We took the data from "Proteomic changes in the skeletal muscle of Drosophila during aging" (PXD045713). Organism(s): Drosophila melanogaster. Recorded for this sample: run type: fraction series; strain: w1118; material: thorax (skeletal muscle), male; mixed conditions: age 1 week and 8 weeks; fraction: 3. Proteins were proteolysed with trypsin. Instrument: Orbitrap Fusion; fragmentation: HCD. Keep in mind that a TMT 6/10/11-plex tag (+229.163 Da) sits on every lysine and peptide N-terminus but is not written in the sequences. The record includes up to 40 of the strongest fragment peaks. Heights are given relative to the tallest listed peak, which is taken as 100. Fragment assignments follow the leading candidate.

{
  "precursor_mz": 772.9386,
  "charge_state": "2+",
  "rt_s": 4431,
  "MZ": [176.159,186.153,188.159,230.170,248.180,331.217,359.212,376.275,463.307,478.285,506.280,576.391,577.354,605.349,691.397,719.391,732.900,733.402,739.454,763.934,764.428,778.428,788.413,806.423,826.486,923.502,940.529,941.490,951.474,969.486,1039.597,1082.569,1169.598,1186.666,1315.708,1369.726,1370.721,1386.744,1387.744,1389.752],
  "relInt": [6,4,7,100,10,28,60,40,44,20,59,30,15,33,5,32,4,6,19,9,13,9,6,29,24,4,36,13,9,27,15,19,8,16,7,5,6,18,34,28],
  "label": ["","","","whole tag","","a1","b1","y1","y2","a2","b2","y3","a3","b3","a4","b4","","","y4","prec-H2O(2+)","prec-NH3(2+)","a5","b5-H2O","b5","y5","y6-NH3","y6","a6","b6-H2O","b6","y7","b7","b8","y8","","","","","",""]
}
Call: EFVNSYLSK (0.99)
Chemical formula: C66[13C]8H115N13[15N]2O20; Theoretical neutral mass: 1543.8652 Da; Mass error: -1.6 ppm; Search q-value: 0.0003; From protein: AFG3 like matrix AAA peptidase subunit 2, isoform A (Afg3l2, Q8T4G5); Location: 192-200; Protein's organism: Drosophila melanogaster; Observed mass: 1543.863 Da